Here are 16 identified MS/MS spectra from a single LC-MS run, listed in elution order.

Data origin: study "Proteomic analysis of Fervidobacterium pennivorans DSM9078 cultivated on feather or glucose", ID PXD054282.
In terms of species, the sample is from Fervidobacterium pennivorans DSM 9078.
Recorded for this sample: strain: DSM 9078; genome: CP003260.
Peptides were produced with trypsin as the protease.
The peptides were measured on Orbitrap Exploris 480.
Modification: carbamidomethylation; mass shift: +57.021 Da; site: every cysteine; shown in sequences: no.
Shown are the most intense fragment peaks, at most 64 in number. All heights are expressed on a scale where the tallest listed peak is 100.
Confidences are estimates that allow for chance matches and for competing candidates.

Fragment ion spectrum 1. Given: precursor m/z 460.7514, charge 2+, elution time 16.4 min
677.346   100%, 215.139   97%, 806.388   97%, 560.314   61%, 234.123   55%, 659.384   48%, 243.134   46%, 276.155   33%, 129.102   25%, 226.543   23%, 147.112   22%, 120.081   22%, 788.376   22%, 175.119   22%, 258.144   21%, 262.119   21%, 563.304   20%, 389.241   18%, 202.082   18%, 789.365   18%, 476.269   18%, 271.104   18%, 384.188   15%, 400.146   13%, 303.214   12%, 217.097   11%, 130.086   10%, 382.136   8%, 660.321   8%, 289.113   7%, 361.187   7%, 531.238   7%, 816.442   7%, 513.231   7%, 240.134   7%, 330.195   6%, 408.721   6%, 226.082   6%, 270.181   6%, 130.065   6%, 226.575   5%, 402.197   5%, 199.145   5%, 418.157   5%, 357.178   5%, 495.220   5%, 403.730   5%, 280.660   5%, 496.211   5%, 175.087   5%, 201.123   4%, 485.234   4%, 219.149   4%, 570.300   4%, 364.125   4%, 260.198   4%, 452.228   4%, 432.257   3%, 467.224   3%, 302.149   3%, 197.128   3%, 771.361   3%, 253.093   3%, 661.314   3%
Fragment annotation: 175.119 = y1 +R; 303.214 = y2 +K; 432.257 = y3 +E; 560.314 = y5 +GA; 280.660 = y5^2; 659.384 = y6 +V; 330.195 = y6^2; 403.730 = y7^2 +F; 262.119 = b2 +NF; 361.187 = b3 +V; 234.123 = a2; 120.081 = immonium F
Matches:
- NFVGAEKR - 99%
Apparently also in the isolation window: IENSSIEK [z=2] - 147.112 = y1; 243.134 = b2; 276.155 = y2; 357.178 = b3; 389.241 = y3; 476.269 = y4; 531.238 = b5; 563.304 = y5; 677.346 = y6; 806.388 = y7

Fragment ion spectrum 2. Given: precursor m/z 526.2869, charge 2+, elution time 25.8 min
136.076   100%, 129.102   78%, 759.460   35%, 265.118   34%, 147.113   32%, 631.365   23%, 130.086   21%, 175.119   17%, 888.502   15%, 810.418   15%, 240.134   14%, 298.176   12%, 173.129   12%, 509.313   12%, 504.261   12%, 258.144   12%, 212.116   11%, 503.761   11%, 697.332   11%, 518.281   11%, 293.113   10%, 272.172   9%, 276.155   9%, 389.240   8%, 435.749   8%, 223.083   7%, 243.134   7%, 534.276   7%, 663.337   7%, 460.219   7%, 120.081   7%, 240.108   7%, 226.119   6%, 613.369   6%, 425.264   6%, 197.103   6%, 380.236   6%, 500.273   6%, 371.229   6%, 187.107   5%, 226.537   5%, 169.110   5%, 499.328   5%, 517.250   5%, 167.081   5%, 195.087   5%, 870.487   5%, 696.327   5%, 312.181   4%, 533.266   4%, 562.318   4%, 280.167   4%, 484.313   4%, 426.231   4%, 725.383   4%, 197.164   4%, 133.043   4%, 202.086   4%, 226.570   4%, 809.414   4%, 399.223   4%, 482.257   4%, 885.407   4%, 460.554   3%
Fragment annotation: 147.113 = y1 +K; 276.155 = y2 +E; 389.240 = y3 +I; 518.281 = y4 +E; 631.365 = y5 +L; 759.460 = y6 +K; 380.236 = y6^2; 888.502 = y7 +E; 293.113 = b2 +YE; 663.337 = b5 +KLE; 129.102 = y1-H2O; 130.086 = y1-NH3; 258.144 = y2-H2O; 371.229 = y3-H2O; 500.273 = y4-H2O; 870.487 = y7-H2O; 435.749 = y7-H2O^2; 265.118 = a2; 243.134 = int LE; 484.313 = int KLEI; 136.076 = immonium Y
Matches:
- YEKLEIEK - 99%

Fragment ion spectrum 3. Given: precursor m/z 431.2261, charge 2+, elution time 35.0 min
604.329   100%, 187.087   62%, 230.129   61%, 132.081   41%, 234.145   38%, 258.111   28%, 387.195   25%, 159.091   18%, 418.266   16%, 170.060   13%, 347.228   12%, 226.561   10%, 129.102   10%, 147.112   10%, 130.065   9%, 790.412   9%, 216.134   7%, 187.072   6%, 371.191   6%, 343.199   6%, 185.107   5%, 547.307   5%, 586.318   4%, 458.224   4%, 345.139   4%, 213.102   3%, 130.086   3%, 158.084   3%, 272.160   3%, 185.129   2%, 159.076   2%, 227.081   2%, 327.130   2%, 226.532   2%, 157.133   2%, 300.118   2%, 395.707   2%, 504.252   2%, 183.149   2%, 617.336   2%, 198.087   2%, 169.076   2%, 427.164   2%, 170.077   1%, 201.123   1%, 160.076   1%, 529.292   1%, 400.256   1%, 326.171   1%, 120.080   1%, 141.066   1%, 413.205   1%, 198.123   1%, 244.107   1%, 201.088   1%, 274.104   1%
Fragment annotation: 147.112 = y1 +K; 234.145 = y2 +S; 347.228 = y3 +L; 418.266 = y4 +A; 547.307 = y5 +E; 604.329 = y6 +G; 790.412 = y7 +W; 395.707 = y7^2; 129.102 = y1-H2O; 130.086 = y1-NH3; 216.134 = y2-H2O; 400.256 = y4-H2O; 201.123 = y4-NH3^2; 529.292 = y5-H2O; 586.318 = y6-H2O; 387.195 = y7-NH3^2; 230.129 = a2; 157.133 = int AL-CO; 159.076 = int GE-CO; 185.129 = int AL; 187.072 = int GE; 201.088 = int EA; 244.107 = int WG; 272.160 = int ALS; 371.191 = int GEAL; 159.091 = immonium W
Matches:
- AWGEALSK - 99%

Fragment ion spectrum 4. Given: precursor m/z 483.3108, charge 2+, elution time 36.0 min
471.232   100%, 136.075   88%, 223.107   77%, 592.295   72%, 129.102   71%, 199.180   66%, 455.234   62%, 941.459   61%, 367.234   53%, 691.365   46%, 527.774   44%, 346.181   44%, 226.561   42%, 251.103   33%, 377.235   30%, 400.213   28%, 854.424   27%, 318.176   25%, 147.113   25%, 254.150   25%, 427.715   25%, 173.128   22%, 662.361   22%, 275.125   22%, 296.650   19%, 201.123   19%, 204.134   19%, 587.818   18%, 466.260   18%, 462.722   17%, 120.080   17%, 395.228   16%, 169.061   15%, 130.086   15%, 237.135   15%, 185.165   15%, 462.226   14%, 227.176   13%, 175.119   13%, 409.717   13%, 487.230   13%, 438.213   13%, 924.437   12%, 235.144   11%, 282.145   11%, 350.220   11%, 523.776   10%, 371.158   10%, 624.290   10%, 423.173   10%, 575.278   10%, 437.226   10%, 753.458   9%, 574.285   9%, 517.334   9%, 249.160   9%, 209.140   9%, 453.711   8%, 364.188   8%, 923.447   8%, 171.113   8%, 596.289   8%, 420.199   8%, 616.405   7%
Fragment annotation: 147.113 = y1 +K; 517.334 = y5; 616.405 = y6 +V; 753.458 = y7 +H; 377.235 = y7^2; 350.220 = b3 +IVH; 129.102 = y1-H2O; 130.086 = y1-NH3; 185.165 = a2
Matches:
- IVHVLGISK - 90%

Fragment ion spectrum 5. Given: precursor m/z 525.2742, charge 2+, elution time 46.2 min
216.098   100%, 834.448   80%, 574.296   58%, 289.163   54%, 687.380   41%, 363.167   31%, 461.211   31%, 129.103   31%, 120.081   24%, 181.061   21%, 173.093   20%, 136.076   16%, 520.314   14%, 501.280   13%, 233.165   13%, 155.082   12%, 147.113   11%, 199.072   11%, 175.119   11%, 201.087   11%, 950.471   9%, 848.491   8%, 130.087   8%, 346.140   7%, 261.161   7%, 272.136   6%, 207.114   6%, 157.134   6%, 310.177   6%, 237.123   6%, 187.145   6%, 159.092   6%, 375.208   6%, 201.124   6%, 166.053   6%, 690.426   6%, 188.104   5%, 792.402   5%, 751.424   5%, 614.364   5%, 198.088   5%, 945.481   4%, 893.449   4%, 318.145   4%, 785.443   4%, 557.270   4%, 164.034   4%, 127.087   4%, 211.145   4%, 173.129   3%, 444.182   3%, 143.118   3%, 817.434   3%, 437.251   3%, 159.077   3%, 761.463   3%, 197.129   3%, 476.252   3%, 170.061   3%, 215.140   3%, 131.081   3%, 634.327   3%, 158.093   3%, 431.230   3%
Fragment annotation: 175.119 = y1 +R; 289.163 = y2 +N; 461.211 = y4 +GD; 574.296 = y5 +L; 687.380 = y6 +I; 834.448 = y7 +F; 216.098 = b2 +SQ; 363.167 = b3 +F; 476.252 = b4 +I; 158.093 = y1-NH3; 272.136 = y2-NH3; 444.182 = y4-NH3; 557.270 = y5-NH3; 945.481 = y8-NH3; 198.088 = b2-H2O; 199.072 = b2-NH3; 346.140 = b3-NH3; 188.104 = a2; 233.165 = int FI-CO; 261.161 = int FI; 120.081 = immonium F
Matches:
- SQFILGDNR - 99%

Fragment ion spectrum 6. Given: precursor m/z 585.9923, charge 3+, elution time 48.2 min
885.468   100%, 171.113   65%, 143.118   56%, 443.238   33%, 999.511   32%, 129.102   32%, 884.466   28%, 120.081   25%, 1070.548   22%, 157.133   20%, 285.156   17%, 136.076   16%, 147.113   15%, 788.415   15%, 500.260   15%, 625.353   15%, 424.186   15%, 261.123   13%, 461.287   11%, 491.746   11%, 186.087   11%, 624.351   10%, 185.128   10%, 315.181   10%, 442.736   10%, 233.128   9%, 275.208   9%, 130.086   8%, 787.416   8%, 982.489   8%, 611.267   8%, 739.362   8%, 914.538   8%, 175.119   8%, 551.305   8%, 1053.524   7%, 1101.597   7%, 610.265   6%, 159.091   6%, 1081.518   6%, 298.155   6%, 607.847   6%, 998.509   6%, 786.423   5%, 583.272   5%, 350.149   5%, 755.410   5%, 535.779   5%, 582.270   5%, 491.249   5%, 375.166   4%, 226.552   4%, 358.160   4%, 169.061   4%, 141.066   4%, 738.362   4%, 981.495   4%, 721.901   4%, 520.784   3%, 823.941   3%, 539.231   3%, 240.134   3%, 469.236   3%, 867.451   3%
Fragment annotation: 175.119 = y1 +R; 1101.597 = y9; 551.305 = y9^2; 607.847 = y10^2 +L; 721.901 = y12^2 +DL; 786.423 = y13^2 +E; 185.128 = b2 +AL; 157.133 = a2
Matches:
- ALEDLLGENQEIKKR - 90%

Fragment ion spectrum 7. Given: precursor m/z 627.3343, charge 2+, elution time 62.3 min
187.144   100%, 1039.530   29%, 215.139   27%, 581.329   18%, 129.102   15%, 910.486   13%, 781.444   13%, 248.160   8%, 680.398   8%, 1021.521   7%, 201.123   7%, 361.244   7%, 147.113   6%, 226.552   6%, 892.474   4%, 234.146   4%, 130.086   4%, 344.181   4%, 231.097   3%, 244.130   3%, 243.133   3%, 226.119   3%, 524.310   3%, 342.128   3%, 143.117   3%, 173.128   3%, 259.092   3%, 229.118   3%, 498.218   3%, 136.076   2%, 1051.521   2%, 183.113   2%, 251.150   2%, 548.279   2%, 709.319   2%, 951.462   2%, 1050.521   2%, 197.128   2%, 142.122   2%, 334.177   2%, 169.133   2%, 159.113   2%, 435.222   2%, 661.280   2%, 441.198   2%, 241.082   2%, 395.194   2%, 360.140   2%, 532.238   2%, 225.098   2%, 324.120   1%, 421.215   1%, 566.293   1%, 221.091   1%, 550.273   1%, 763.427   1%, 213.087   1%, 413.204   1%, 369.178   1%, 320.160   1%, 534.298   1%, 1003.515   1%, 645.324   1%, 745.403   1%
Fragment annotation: 147.113 = y1 +K; 248.160 = y2 +T; 361.244 = y3 +L; 524.310 = y4 +Y; 581.329 = y5 +G; 680.398 = y6 +V; 781.444 = y7 +T; 910.486 = y8 +E; 1039.530 = y9 +E; 215.139 = b2 +TL; 344.181 = b3 +E; 129.102 = y1-H2O; 130.086 = y1-NH3; 763.427 = y7-H2O; 892.474 = y8-H2O; 1021.521 = y9-H2O; 197.128 = b2-H2O; 187.144 = a2; 173.128 = int TV-CO; 183.113 = int TV-H2O; 201.123 = int TV; 213.087 = int ET-H2O; 221.091 = int GY; 231.097 = int ET; 241.082 = int EE-H2O; 243.133 = int LE; 259.092 = int EE; 320.160 = int VGY; 334.177 = int GYL; 342.128 = int EET-H2O; 360.140 = int EET; 435.222 = int GYLT; 136.076 = immonium Y
Matches:
- TLEETVGYLTK - 99%

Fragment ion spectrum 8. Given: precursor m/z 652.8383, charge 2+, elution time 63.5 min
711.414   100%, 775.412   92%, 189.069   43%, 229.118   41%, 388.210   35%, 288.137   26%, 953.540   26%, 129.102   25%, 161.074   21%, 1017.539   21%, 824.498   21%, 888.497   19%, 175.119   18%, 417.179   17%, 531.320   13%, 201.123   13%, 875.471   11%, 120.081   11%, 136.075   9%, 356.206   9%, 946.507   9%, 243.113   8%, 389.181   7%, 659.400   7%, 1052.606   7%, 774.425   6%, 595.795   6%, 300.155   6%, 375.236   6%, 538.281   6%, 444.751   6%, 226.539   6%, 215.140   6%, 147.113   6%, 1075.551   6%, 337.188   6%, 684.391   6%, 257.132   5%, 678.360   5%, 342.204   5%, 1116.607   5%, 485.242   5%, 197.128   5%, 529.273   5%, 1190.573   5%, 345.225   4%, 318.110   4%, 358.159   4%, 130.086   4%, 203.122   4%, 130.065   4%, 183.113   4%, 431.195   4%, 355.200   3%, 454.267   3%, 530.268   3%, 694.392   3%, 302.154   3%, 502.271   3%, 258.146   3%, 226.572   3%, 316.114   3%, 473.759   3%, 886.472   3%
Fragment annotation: 175.119 = y1 +R; 375.236 = y3 +TV; 531.320 = y5 +GV; 678.360 = y6 +M[+15.9949]; 775.412 = y7 +P; 388.210 = y7^2; 888.497 = y8 +L; 444.751 = y8^2; 1017.539 = y9 +E; 1116.607 = y10 +V; 189.069 = b2 +GM; 288.137 = b3 +V; 417.179 = b4 +E; 530.268 = b5 +L; 711.414 = y7-CH4SO; 824.498 = y8-CH4SO; 953.540 = y9-CH4SO; 1052.606 = y10-CH4SO; 161.074 = a2; 502.271 = a5; 183.113 = int VT-H2O; 201.123 = int VT; 229.118 = int VE; 258.146 = int GVT; 342.204 = int VEL
Matches:
- GMVELPM[+15.9949]GVTVR - 99%

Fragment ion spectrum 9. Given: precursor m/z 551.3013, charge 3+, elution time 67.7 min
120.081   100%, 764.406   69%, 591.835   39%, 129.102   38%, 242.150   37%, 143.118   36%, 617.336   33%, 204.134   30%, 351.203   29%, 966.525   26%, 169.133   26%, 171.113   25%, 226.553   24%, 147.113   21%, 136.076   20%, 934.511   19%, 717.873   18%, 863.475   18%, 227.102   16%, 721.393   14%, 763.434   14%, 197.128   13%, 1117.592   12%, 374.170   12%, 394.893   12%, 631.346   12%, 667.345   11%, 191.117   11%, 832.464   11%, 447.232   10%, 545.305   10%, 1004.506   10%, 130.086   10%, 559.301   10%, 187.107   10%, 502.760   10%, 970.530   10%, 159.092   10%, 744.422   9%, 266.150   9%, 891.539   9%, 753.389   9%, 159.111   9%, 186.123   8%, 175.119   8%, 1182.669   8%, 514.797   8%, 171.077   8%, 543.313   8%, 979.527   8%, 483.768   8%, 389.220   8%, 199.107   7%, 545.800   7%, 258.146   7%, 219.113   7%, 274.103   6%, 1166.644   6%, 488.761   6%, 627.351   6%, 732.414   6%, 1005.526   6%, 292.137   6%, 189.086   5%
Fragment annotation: 147.113 = y1 +K; 732.414 = y6; 966.525 = y8 +PH; 483.768 = y8^2; 1166.644 = y10 +SI; 187.107 = b2 +VS; 753.389 = b14^2; 129.102 = y1-H2O; 130.086 = y1-NH3; 258.146 = y2-H2O; 159.111 = a2
Matches:
- VSEGISIPHLLTEEK - 90%

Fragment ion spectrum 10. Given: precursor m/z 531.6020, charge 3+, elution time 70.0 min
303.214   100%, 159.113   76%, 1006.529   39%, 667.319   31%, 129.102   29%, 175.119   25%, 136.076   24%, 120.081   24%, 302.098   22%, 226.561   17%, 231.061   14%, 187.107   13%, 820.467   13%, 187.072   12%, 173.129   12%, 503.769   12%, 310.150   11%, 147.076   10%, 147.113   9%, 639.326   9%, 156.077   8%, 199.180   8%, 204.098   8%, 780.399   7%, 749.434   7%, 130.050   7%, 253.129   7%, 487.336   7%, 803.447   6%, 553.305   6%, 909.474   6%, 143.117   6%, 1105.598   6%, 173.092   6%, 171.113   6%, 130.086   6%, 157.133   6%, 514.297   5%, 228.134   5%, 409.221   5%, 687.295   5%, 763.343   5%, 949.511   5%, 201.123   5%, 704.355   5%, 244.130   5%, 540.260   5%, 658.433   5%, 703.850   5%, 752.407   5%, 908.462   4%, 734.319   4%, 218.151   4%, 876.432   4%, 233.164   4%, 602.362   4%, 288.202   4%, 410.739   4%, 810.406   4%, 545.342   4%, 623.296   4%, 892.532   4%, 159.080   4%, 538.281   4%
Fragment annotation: 175.119 = y1 +R; 487.336 = y4 +KIA; 602.362 = y5 +D; 749.434 = y6 +F; 820.467 = y7 +A; 410.739 = y7^2; 949.511 = y8 +E; 1006.529 = y9 +G; 503.769 = y9^2; 1105.598 = y10 +V; 553.305 = y10^2; 703.850 = y13^2 +DDA; 187.107 = b2 +SV; 803.447 = y7-NH3; 159.113 = a2; 228.134 = int AVG; 302.098 = int DDA; 120.081 = immonium F; 704.355 = y13^2 13C
Matches:
- SVDDAVGEAFDKIAR - 99%

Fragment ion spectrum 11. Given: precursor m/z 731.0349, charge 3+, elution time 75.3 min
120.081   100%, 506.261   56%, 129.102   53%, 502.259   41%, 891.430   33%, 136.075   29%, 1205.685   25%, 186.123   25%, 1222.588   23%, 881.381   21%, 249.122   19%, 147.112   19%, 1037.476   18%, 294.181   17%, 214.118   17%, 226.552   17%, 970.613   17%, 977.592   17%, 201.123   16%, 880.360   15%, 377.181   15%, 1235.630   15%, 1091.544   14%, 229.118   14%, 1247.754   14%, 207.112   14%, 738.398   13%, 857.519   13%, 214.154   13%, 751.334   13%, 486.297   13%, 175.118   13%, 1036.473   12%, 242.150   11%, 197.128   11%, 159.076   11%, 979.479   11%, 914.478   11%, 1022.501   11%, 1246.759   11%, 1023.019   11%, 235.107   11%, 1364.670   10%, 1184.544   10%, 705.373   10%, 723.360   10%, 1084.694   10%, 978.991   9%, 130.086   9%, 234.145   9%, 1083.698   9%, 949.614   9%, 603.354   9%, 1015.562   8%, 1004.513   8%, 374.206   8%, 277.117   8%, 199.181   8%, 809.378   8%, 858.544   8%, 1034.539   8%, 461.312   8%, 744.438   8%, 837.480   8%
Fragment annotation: 147.112 = y1 +K; 234.145 = y2 +S; 461.312 = y4 +VK; 705.373 = y6 +ED; 1034.539 = y9 +TEV; 914.478 = y15^2; 978.991 = y16^2 +E; 1022.501 = y17^2 +S; 235.107 = b2 +FS; 979.479 = b16^2; 129.102 = y1-H2O; 130.086 = y1-NH3; 207.112 = a2; 120.081 = immonium F; 136.075 = immonium Y
Matches:
- FSEFVDRYITEVEDVKSK - 90%

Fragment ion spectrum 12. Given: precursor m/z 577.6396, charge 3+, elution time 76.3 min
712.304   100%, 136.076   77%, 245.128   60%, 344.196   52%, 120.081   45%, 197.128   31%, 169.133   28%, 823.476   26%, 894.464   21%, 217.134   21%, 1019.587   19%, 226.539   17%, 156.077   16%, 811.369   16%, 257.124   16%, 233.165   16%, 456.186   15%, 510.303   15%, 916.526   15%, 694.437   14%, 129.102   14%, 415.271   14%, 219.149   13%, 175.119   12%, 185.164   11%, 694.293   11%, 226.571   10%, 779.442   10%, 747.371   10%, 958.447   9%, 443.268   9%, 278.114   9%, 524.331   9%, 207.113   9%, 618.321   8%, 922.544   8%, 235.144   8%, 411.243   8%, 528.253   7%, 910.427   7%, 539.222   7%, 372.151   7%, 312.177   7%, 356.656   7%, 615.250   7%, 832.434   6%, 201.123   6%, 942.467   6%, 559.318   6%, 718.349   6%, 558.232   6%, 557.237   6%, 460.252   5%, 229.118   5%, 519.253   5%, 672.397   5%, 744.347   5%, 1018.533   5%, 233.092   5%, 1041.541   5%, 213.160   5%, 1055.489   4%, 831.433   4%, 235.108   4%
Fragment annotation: 175.119 = y1 +R; 460.252 = y4 +VGE; 559.318 = y5 +V; 672.397 = y6 +L; 916.526 = y8 +PF; 744.347 = b6; 120.081 = immonium F
Matches:
- VHM[+15.9949]FNVAPFLVVGER - 90%

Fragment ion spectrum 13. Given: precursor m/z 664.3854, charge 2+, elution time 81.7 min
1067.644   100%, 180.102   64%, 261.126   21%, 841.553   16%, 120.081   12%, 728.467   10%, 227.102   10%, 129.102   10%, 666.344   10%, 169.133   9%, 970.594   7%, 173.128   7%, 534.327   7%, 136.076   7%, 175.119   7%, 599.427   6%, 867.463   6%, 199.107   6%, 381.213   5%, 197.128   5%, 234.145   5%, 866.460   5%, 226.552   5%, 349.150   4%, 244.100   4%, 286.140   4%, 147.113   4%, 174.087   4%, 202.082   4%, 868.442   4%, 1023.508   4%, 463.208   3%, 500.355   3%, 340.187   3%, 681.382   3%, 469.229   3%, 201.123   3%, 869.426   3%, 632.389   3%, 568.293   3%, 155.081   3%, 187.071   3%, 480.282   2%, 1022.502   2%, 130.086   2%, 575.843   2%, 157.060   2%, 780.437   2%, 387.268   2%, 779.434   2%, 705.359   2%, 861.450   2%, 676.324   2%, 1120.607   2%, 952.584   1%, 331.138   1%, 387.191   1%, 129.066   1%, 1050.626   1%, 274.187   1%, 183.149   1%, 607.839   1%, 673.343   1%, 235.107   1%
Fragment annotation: 175.119 = y1 +R; 274.187 = y2 +V; 387.268 = y3 +I; 500.355 = y4 +L; 599.427 = y5 +V; 728.467 = y6 +E; 841.553 = y7 +I; 970.594 = y8 +E; 1067.644 = y9 +P; 534.327 = y9^2; 607.839 = y10^2 +M[+15.9949]; 261.126 = b2 +IM[+15.9949]; 952.584 = y8-H2O; 1050.626 = y9-NH3; 575.843 = y10-CH4SO^2; 197.128 = b2-CH4SO; 632.389 = precursor-CH4SO^2; 199.107 = int PE-CO; 227.102 = int PE; 340.187 = int PEI; 469.229 = int PEIE; 681.382 = int PEIEVL
Matches:
- IM[+15.9949]PEIEVLIVR - 99%
Apparently also in the isolation window: NSFLKDYPGVSIGEVFSK [z=3] - 147.113 = y1; 202.082 = b2; 234.145 = y2; 349.150 = b3; 381.213 = y3; 480.282 = y4; 666.344 = y6; 705.359 = b6; 779.434 = y7; 866.460 = y8

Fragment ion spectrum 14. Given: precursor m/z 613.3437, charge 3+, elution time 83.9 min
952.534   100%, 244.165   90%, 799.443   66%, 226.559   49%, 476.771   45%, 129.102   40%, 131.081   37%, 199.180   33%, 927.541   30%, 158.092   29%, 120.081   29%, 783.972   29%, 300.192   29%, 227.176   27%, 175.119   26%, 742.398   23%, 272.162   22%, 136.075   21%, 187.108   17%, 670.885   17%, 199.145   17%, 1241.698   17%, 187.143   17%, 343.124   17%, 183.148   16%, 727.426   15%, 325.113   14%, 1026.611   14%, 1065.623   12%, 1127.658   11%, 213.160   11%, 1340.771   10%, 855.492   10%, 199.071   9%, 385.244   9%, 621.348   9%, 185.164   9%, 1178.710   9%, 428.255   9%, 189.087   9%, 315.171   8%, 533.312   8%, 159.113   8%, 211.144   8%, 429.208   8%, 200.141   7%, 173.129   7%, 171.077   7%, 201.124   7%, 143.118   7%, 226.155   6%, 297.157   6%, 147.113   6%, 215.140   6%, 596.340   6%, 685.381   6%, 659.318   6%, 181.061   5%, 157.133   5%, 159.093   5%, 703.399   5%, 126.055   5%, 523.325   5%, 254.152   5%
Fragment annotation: 175.119 = y1 +R; 685.381 = y5; 742.398 = y6 +G; 855.492 = y7 +I; 952.534 = y8 +P; 476.771 = y8^2; 1065.623 = y9 +L; 533.312 = y9^2; 1178.710 = y10 +L; 158.092 = y1-NH3; 199.071 = b2-H2O; 343.124 = b4-H2O; 189.087 = a2; 300.192 = int ISV; 136.075 = immonium Y
Matches:
- ESGSISVLLPIGYHLPR - 90%

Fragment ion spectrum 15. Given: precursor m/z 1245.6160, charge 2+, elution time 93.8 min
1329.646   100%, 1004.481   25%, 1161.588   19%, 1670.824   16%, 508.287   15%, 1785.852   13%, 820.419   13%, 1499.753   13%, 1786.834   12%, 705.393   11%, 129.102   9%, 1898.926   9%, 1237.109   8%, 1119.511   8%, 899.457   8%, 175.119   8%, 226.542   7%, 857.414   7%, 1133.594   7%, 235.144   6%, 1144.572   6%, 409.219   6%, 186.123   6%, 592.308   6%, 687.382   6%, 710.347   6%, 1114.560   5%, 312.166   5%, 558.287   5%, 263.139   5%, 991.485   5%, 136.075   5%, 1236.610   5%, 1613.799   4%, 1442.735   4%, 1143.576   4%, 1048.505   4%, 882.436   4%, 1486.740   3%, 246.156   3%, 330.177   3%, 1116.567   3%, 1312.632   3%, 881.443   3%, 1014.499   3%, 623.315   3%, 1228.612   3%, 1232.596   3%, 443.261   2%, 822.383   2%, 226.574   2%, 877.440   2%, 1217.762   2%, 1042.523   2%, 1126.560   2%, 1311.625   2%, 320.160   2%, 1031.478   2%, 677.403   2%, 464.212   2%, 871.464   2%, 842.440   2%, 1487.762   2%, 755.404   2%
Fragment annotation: 175.119 = y1 +R; 246.156 = y2 +A; 409.219 = y3 +Y; 508.287 = y4 +V; 623.315 = y5 +D; 710.347 = y6 +S; 857.414 = y7 +F; 1004.481 = y8 +F; 1119.511 = y9 +D; 1232.596 = y10 +L; 1329.646 = y11 +P; 1442.735 = y12 +I; 1499.753 = y13 +G; 1613.799 = y14 +N; 1670.824 = y15 +G; 1785.852 = y16 +D; 1898.926 = y17 +L; 1042.523 = y19^2 +GK; 1114.560 = y21^2 +GS; 263.139 = b2 +YV; 320.160 = b3 +G; 464.212 = b5 +SG; 592.308 = b6 +K; 705.393 = b7 +L; 820.419 = b8 +D; 877.440 = b9 +G; 991.485 = b10 +N; 1048.505 = b11 +G; 1161.588 = b12 +I; 1486.740 = b15 +PLD; 1311.625 = y11-H2O; 1312.632 = y11-NH3; 687.382 = b7-H2O; 1031.478 = b11-NH3; 1143.576 = b12-H2O; 1144.572 = b12-NH3; 882.436 = b17-NH3^2; 235.144 = a2; 1133.594 = a12; 1236.610 = precursor-H2O^2; 1237.109 = precursor-NH3^2; 186.123 = int GK; 330.177 = int GSGK; 136.075 = immonium Y
Matches:
- YVGSGKLDGNGIPLDFFSDVYAR - 99%

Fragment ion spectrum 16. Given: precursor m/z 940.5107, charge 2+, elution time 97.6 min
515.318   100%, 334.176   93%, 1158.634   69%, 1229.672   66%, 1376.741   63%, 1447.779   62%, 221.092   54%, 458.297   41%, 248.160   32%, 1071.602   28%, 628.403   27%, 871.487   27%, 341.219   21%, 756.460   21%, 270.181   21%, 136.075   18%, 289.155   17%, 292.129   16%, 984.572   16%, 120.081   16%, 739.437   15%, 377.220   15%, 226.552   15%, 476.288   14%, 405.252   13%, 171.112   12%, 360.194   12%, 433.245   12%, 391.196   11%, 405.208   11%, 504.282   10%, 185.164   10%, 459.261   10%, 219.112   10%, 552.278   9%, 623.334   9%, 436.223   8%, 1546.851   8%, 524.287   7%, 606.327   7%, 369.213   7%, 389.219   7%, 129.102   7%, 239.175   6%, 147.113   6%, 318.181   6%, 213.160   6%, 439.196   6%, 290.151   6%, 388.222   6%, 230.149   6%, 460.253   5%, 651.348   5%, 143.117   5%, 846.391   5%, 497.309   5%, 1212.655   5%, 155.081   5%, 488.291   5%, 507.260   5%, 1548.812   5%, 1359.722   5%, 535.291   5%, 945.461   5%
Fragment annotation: 147.113 = y1 +K; 248.160 = y2 +T; 458.297 = y4 +PI; 515.318 = y5 +G; 628.403 = y6 +I; 756.460 = y7 +Q; 871.487 = y8 +D; 984.572 = y9 +L; 1071.602 = y10 +S; 1158.634 = y11 +S; 1229.672 = y12 +A; 1376.741 = y13 +F; 1447.779 = y14 +A; 1546.851 = y15 +V; 221.092 = b2 +YG; 334.176 = b3 +L; 433.245 = b4 +V; 504.282 = b5 +A; 651.348 = b6 +F; 129.102 = y1-H2O; 230.149 = y2-H2O; 497.309 = y5-H2O; 739.437 = y7-NH3; 1212.655 = y12-NH3; 1359.722 = y13-NH3; 405.252 = a4; 476.288 = a5; 143.117 = int GL-CO; 155.081 = int GP; 171.112 = int GL; 185.164 = int LV-CO; 213.160 = int LV; 219.112 = int AF; 270.181 = int GLV; 290.151 = int AFA; 318.181 = int VAF; 341.219 = int GLVA; 369.213 = int GPIT; 389.219 = int VAFA; 120.081 = immonium F; 136.075 = immonium Y
Matches:
- YGLVAFASSLDQIGPITK - 99%